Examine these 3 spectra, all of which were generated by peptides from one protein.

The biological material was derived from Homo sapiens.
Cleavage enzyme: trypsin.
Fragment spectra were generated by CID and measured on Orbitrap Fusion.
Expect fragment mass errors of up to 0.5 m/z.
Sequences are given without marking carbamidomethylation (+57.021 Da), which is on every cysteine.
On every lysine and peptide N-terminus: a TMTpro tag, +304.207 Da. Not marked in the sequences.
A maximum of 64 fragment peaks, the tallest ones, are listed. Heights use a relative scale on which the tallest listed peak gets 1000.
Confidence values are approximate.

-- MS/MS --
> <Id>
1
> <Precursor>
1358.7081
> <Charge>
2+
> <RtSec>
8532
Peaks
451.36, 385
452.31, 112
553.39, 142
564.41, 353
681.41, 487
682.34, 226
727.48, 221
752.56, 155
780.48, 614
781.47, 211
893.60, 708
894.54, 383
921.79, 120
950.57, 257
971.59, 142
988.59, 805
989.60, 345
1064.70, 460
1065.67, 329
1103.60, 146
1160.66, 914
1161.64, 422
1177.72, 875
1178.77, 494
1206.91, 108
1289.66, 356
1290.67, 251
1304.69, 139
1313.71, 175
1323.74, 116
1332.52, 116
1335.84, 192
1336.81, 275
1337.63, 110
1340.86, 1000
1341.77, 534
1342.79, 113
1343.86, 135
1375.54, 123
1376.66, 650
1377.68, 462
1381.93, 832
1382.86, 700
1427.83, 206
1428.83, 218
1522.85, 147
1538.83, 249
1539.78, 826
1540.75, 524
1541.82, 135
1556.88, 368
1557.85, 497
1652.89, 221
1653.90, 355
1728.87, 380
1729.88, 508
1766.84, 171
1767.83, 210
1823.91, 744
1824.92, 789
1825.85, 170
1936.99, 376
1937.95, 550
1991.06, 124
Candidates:
1) TFQVLGNLYSEGDCTYLK [0.99]
Explained peaks:
y1+	451.36
y2+	564.41
y3+	727.48
y5+	988.59
y6+	1103.60
y7+	1160.66
y8+	1289.66
y9+	1376.66
y10+	1539.78
y11+	1652.89
y12+	1766.84
y13+	1823.91
y14+	1936.99
b2+	553.39
b3+	681.41
b4+	780.48
b5+	893.60
b6+	950.57
b7+	1064.70
b8+	1177.72
b9+	1340.86
b10+	1427.83
b11+	1556.88
b13+	1728.87
y5-NH3+	971.59
b9-NH3+	1323.74
b11-H2O+	1538.83
a4+	752.56
y1+ 13C	452.31
b3+ 13C	682.34
b4+ 13C	781.47
b5+ 13C	894.54
y5+ 13C	989.60
b7+ 13C	1065.67
y7+ 13C	1161.64
b8+ 13C	1178.77
y8+ 13C	1290.67
b9+ 13C	1341.77
y9+ 13C	1377.68
b10+ 13C	1428.83
y10+ 13C	1540.75
y12+ 13C	1767.83
y13+ 13C	1824.92
y14+ 13C	1937.95

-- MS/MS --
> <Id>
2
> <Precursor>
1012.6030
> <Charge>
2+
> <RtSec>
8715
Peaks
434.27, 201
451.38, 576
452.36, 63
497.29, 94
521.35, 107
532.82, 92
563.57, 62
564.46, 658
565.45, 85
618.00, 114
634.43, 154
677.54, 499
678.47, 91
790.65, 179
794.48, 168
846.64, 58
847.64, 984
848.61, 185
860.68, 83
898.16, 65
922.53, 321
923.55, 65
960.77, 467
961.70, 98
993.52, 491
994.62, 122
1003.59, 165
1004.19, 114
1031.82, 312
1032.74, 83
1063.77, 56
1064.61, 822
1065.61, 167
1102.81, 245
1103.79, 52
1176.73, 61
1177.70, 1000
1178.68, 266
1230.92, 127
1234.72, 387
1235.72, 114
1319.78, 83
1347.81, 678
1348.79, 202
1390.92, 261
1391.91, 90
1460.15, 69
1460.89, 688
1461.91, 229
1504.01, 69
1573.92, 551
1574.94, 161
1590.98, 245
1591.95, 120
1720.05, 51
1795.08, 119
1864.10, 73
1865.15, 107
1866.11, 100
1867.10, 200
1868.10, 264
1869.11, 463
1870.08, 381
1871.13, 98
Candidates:
1) ESLCQAALGLILK [0.99]
Explained peaks:
y1+	451.38
y2+	564.46
y3+	677.54
y4+	790.65
y5+	847.64
y6+	960.77
y7+	1031.82
y8+	1102.81
y9+	1230.92
y10+	1390.92
y11+	1504.01
y12+	1590.98
b1+	434.27
b2+	521.35
b3+	634.43
b4+	794.48
b5+	922.53
b6+	993.52
b7+	1064.61
b8+	1177.70
b9+	1234.72
b10+	1347.81
b11+	1460.89
b12+	1573.92
a10+	1319.78
parent-H2O++	1003.59
y1+ 13C	452.36
y2+ 13C	565.45
y3+ 13C	678.47
y5+ 13C	848.61
b5+ 13C	923.55
y6+ 13C	961.70
b6+ 13C	994.62
y7+ 13C	1032.74
b7+ 13C	1065.61
y8+ 13C	1103.79
b8+ 13C	1178.68
b9+ 13C	1235.72
b10+ 13C	1348.79
y10+ 13C	1391.91
b11+ 13C	1461.91
b12+ 13C	1574.94
y12+ 13C	1591.95

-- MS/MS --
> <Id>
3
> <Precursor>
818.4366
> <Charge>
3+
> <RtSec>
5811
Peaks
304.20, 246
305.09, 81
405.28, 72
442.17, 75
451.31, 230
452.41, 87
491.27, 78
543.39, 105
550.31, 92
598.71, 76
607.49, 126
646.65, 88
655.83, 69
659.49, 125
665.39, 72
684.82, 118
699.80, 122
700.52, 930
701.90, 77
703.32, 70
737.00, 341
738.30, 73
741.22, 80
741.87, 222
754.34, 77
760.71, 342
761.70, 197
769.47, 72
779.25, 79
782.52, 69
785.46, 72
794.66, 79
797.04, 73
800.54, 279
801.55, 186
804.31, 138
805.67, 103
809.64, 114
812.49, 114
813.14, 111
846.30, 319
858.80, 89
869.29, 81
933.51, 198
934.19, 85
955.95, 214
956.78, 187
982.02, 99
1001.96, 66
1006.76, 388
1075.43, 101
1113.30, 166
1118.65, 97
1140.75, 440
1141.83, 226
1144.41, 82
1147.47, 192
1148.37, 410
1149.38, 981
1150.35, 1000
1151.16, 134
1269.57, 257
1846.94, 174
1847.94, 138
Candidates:
1) HTPLVEFEEEESDKR [0.99]
Explained peaks:
y2+	607.49
y2++	304.20
y4+	809.64
y4++	405.28
y7++	598.71
y9++	737.00
y13++	955.95
y14++	1006.76
b1+	442.17
b2+	543.39
b6++	491.27
b13+	1846.94
b14+++	760.71
b9-H2O++	684.82
parent-H2O+++	812.49
b13+ 13C	1847.94

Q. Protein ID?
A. Methylcrotonoyl-CoA carboxylase subunit alpha, mitochondrial (MCCC1, Q96RQ3).

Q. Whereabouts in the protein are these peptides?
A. ESLCQAALGLILK (506-518), TFQVLGNLYSEGDCTYLK (582-599), HTPLVEFEEEESDKR (708-722).

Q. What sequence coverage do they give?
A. They cover 46 of 725 residues (6%).